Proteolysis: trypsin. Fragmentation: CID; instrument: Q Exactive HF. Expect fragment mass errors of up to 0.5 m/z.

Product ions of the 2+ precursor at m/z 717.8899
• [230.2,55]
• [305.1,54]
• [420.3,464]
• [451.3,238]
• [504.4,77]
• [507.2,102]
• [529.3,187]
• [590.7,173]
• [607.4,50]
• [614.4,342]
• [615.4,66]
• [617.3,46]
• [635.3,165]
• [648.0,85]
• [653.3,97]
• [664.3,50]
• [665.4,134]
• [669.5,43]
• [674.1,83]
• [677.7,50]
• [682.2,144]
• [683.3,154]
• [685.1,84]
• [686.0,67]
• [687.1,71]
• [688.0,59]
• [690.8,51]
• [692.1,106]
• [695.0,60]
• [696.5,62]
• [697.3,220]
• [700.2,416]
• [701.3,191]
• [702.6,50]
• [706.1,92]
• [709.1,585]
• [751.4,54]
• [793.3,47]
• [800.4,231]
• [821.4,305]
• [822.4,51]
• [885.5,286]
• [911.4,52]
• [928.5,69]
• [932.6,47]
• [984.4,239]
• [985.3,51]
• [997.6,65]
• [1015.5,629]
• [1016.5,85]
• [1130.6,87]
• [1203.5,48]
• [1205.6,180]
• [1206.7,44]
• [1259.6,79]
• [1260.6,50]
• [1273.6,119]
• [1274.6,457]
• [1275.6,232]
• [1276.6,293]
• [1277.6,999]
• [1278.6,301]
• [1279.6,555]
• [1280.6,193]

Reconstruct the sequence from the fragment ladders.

The precursor at m/z 717.8899 with charge 2+ has a neutral mass of 1433.765 Da.

y series, read from the C-terminus, beginning at water plus a proton (19.018):
y1 451.3: +432.3 = K(+304.21)
y2 614.4: +163.1 = Y
y ion 800.4: +186.0 = a gap consistent with W, or A + D, or E + G, or S + V
y ion 928.5: +128.1 = Q
y ion 1015.5: +87.0 = S
Going from the last y ion to the whole peptide (MH+): 419.3 = D with the terminal +304.21

From the N-terminus, the b series, with one proton (1.007) as its origin:
b1 420.3: +419.3 = D with the terminal +304.21
b2 507.2: +86.9 = S
b3 635.3: +128.1 = Q
b ion 821.4: +186.1 = a gap consistent with W, or A + D, or E + G, or S + V
b ion 984.4: +163.0 = Y
MH+ less water exceeds the last b ion by 432.4, corresponding to K(+304.21)

That gives [TMTpro]-DSQ(186.1 Da)YK[TMTpro]; these steps do not settle the rest.

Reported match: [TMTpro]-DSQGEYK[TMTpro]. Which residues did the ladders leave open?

The gap of 186.1 is GE, calculated 186.064.
Total: 1433.765 Da calculated, 1433.765 Da from the precursor.

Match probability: 99%
Fragment annotation: [(420.3, "b(1)"), (451.3, "y(1)"), (507.2, "b(2)"), (607.4, "a(3)"), (614.4, "y(2)"), (615.4, "y(2) isotope"), (617.3, "b(3)-H2O"), (635.3, "b(3)"), (664.3, "a(4)"), (709.1, "precursor-H2O^2+"), (793.3, "a(5)"), (800.4, "y(4)"), (821.4, "b(5)"), (822.4, "b(5) isotope"), (911.4, "y(5)-NH3"), (928.5, "y(5)"), (984.4, "b(6)"), (985.3, "b(6) isotope"), (997.6, "y(6)-H2O"), (1015.5, "y(6)"), (1016.5, "y(6) isotope")]